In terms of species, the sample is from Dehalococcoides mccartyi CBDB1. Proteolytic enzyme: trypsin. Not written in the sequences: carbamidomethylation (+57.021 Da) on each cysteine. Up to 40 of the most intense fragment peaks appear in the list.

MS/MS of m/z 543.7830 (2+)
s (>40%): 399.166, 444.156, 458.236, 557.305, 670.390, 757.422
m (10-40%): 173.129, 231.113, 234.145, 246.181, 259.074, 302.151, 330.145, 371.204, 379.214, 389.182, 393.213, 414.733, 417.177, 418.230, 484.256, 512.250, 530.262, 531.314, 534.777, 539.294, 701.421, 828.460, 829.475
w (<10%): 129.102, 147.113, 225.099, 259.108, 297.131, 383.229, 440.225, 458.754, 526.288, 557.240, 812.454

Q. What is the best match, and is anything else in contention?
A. (pyro)-QFASLVSHSK
Confidence in the match: high, 99%

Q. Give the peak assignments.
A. 557.305 [y5], 458.236 [y4], 670.390 [y6], 757.422 [y7], 399.166 [b4-H2O], 417.177 [b4], 512.250 [b5-H2O], 379.214 [y7++], 534.777 [parent-H2O++], 234.145 [y2], 231.113 [a2], 414.733 [y8++], 330.145 [b3], 530.262 [b5], 371.204 [y3], 828.460 [y8], 539.294 [y5-H2O], 302.151 [a3], 389.182 [a4], 147.113 [y1], 440.225 [y4-H2O], 259.108 [b2], 129.102 [y1-H2O], 225.099 [int(SH)]

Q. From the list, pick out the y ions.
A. y1, y2, y3, y4, y5, y6, y7 and y8.